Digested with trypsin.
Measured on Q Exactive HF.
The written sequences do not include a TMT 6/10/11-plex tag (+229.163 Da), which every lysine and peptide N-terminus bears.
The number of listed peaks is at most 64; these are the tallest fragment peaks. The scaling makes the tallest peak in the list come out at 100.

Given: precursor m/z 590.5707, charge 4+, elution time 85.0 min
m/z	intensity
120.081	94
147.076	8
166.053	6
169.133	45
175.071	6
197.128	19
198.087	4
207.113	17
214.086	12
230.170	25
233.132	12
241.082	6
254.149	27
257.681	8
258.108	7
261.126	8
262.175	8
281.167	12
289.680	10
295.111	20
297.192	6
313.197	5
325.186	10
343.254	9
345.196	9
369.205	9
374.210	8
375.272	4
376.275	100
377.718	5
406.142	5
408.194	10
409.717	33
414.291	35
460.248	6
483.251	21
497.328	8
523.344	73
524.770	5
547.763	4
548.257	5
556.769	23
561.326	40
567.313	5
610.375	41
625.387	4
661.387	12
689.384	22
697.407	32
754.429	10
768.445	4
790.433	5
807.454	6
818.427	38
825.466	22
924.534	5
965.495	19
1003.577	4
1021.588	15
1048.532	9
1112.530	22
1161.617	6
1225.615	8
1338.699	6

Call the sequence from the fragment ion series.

Precursor m/z = 590.5707, charge = 4+, neutral mass = 2358.254 Da.

For the y series, read from the C-terminus and start from water plus a proton (19.018):
y1 376.275: +357.257 = K(+229.16)
y2 523.344: +147.069 = F
y3 610.375: +87.031 = S
y4 697.407: +87.032 = S
y5 768.445: +71.038 = A
y6 825.466: +57.021 = G
y7 924.534: +99.068 = V
y8 1021.588: +97.054 = P
Interval from the last y ion to the full peptide (MH+): 1337.67 = a gap that this step does not resolve

Reading the b ions from the N-terminus, with a proton (1.007) as the start:
b1 343.254: +342.247 = L/I with the terminal +229.16
b2 414.291: +71.037 = A
b3 561.326: +147.035 = M(+15.99)
b4 689.384: +128.058 = Q
b5 818.427: +129.043 = E
b6 965.495: +147.068 = F
b7 1112.530: +147.035 = M(+15.99)
b8 1225.615: +113.085 = L/I
b9 1338.699: +113.084 = L/I

The peptide matched here is LAM(ox)QEFM(ox)ILPVGASSFK; its mass is calculated as 2358.273 Da. Note that the steps do not separate L from I.

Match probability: 0.99
Assigned peaks: 376.28 is y1; 523.34 is y2; 262.18 is y2++; 610.38 is y3; 697.41 is y4; 768.45 is y5; 825.47 is y6; 924.53 is y7; 1021.59 is y8; 343.25 is b1; 414.29 is b2; 561.33 is b3; 689.38 is b4; 818.43 is b5; 965.50 is b6; 1112.53 is b7; 1225.62 is b8; 1338.70 is b9; 807.45 is y6-H2O; 1003.58 is y8-H2O; 497.33 is b3-CH4SO; 625.39 is b4-CH4SO; 754.43 is b5-CH4SO; 1048.53 is b7-CH4SO; 1161.62 is b8-CH4SO; 661.39 is a4; 790.43 is a5; 147.08 is int SS-CO; 169.13 is int PV-CO; 175.07 is int SS; 197.13 is int PV; 233.13 is int M(ox)I-CO; 254.15 is int PVG; 258.11 is int QE; 261.13 is int M(ox)I; 295.11 is int FM(ox); 325.19 is int PVGA; 374.21 is int M(ox)IL; 408.19 is int FM(ox)I; 120.08 is imm(F); 230.17 is intact tag